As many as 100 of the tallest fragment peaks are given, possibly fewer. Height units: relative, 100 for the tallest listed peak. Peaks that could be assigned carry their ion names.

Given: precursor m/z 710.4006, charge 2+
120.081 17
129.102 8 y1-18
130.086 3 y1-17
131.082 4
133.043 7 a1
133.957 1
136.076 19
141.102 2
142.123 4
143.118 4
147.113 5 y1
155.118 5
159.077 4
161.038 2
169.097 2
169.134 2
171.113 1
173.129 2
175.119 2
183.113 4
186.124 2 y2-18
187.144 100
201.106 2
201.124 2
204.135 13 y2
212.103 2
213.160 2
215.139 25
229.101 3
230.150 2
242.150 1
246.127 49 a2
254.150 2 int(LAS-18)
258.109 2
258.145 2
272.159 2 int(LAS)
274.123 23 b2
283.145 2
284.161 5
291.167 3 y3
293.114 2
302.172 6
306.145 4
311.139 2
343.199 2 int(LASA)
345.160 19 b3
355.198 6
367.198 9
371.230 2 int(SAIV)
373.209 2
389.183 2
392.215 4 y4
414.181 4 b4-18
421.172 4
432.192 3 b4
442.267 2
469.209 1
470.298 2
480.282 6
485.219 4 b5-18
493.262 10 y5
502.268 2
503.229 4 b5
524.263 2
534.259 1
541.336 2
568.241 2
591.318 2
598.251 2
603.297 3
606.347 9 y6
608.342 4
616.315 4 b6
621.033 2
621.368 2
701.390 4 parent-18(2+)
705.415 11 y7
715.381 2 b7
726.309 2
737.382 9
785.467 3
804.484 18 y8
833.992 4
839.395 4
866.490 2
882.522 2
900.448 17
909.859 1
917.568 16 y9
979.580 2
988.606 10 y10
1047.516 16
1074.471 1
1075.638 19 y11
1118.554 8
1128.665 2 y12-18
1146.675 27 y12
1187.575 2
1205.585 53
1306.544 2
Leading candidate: C[+57.0215]LASAIVVITTSGK - 0.99
PTMs: carbamidomethylation on C1; Molecular formula: C61H110N16O20S; Error: +4.5 ppm; Explained intensity: 41%; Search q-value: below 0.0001
Likely interfering peptide: TISAFYEQLYGK (2+, m/z 710.36): 215.139 -> b2, 302.172 -> b3, 367.198 -> y3, 373.209 -> b4, 480.282 -> y4, 608.342 -> y5, 737.382 -> y6, 900.448 -> y7, 1047.516 -> y8, 1118.554 -> y9, 1205.585 -> y10

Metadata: Origin (species): Bombyx mori. Sample conditions: extract: HILIC glycopeptide enrichment, trypsin in-solution digest. The digestion used trypsin. Peptides were fragmented with HCD and the spectra were recorded on Q Exactive HF.